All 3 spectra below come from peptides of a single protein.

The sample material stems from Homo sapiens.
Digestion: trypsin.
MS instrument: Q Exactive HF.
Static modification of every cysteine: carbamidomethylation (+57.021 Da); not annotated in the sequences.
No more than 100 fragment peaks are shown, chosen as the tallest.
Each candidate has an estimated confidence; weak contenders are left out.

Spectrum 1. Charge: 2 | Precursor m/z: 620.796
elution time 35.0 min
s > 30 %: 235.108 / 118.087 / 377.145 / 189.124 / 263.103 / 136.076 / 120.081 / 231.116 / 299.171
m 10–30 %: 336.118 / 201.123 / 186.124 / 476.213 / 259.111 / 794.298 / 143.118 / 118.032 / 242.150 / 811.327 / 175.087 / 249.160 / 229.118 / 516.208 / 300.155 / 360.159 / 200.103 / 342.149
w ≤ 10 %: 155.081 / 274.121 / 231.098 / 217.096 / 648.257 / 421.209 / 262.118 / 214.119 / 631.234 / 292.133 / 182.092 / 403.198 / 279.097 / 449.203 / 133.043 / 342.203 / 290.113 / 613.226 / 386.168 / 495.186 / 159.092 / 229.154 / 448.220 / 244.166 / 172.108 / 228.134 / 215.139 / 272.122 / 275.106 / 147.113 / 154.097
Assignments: y1 (118.087); imm(F) (120.081); imm(Y) (136.076); int QA-CO (172.108); int NV-CO (186.124); y2 (189.124); int QA (200.103); int NV (214.119); a2 (235.108); int IQ (242.150); int FN (262.118); b2 (263.103); int VGD (272.122); int DY (279.097); y3-H2O (299.171); y3-NH3 (300.155); int GDY (336.118); b3 (377.145); int NVGD (386.168); a4 (448.220); int GDYI (449.203); b4 (476.213); b5-NH3 (516.208); b6-NH3 (631.234); b6 (648.257); b7-NH3 (794.298); b7 (811.327)
Proposed sequence: DFNVGDYIQAV
Chance of being right: 99%
Close rivals: -

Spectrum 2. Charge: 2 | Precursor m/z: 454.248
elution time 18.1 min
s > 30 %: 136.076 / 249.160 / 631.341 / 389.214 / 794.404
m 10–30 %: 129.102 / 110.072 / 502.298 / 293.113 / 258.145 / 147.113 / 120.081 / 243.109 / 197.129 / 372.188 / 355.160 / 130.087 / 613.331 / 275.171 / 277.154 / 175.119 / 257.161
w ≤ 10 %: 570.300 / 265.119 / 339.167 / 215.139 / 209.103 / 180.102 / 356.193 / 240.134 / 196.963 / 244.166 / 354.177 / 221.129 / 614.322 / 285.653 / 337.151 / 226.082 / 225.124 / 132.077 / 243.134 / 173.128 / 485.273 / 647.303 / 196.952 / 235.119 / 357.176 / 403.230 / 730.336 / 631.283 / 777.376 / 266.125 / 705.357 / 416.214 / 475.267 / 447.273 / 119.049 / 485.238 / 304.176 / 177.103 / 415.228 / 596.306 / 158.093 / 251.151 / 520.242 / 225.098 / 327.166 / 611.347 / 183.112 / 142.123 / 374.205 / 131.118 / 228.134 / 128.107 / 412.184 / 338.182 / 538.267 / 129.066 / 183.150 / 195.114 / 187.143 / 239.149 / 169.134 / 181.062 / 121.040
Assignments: y1-H2O (129.102); y1-NH3 (130.087); imm(Y) (136.076); y1 (147.113); int EI-CO (215.139); int EI-H2O (225.124); int IN (228.134); int NQ (243.109); int EI (243.134); a2 (249.160); y2-H2O (257.161); y2-NH3 (258.145); int YE-CO (265.119); y2 (275.171); b2 (277.154); int YE (293.113); int EIN-H2O (339.167); int INQ (356.193); int EIN (357.176); y3-NH3 (372.188); y3 (389.214); int EINQ (485.238); y4-NH3 (485.273); y4 (502.298); int YEIN (520.242); y5-H2O (613.331); y5 (631.341); y6-NH3 (777.376); y6 (794.404)
Proposed sequence: IYEINQK
Chance of being right: 99%
Close rivals: -

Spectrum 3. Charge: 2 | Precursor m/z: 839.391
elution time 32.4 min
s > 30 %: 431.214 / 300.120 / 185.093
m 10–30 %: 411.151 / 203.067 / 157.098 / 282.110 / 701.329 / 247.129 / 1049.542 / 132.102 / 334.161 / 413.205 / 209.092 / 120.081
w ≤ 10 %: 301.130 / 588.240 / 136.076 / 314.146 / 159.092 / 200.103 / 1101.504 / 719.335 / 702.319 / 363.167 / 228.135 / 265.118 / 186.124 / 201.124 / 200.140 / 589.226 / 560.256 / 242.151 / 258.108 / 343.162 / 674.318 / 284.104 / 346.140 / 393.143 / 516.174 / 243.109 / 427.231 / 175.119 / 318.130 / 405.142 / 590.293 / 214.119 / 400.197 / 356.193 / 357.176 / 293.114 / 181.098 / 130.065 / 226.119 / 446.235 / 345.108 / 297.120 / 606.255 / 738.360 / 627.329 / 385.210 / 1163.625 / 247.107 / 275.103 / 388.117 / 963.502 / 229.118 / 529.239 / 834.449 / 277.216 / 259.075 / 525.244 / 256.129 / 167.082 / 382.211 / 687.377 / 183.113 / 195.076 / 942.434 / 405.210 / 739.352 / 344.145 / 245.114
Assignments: y1 (132.102); imm(Y) (136.076); imm(W) (159.092); y2-H2O (229.118); y2 (247.129); a2 (265.118); b2-H2O (275.103); int PSD-H2O (282.110); b2 (293.114); int PSD (300.120); int AQN (314.146); y3 (334.161); int NVE (343.162); b3-H2O (346.140); int QNI (356.193); int YAQ (363.167); int WNV (400.197); y4-H2O (413.205); int AQNI (427.231); y4 (431.214); int WNVE (529.239); y5 (560.256); b5-H2O (588.240); b5-NH3 (589.226); b5 (606.255); b6-H2O (701.329); b6 (719.335); b9-NH3 (1101.504)
Proposed sequence: EYAQNIWNVEPSDL
Chance of being right: 99%
Close rivals: -

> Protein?
Glycogen phosphorylase, liver form (PYGL, P06737).

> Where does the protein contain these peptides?
DFNVGDYIQAV (257-267), IYEINQK (404-410), EYAQNIWNVEPSDL (820-833).

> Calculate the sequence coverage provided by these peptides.
In residues: 32 of 847, or 4%.